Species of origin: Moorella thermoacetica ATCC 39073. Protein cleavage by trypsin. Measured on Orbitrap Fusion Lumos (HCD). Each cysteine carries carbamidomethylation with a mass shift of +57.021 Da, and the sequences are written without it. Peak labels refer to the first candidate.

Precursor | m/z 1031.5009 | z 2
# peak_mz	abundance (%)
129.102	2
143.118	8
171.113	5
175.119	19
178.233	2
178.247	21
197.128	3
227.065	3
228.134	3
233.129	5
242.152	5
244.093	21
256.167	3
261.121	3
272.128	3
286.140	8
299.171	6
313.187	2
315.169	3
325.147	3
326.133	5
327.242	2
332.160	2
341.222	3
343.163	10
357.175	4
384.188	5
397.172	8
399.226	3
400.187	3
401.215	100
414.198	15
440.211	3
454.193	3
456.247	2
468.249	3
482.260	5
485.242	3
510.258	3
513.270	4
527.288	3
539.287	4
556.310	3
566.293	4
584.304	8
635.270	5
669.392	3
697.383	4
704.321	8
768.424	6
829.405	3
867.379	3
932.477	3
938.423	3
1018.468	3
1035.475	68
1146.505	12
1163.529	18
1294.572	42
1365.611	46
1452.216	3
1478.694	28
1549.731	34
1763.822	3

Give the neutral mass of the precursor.
Result 2060.987 Da; calc: (m/z − 1.00728) × 2.

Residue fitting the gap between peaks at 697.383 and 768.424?
Gap: 71.041 | Match: alanine (A) | Residue mass: 71.037

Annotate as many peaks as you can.
175.119 [y1 +R], 401.215 [y3 +PE], 704.321 [y6 +STD], 867.379 [y7 +Y], 938.423 [y8 +A], 1035.475 [y9 +P], 1163.529 [y10 +Q], 1294.572 [y11 +M], 1365.611 [y12 +A], 1478.694 [y13 +L], 1549.731 [y14 +A], 1763.822 [y16 +DV], 171.113 [b2 +GI], 299.171 [b3 +Q], 414.198 [b4 +D], 513.270 [b5 +V], 584.304 [b6 +A], 697.383 [b7 +L], 768.424 [b8 +A], 384.188 [y3-NH3], 1146.505 [y10-NH3], 397.172 [b4-NH3], 566.293 [b6-H2O], 143.118 [a2], 556.310 [a6], 669.392 [a7], 242.152 [int. IQ], 244.093 [int. QD], 256.167 [int. ALA], 286.140 [int. DVA], 332.160 [int. PAY], 343.163 [int. QDV], 357.175 [int. IQD], 399.226 [int. DVAL], 456.247 [int. IQDV], 635.270 [int. PAYSTD]

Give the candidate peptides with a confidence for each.
GIQDVALAMQPAYSTDPER - 99%

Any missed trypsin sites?
No, none.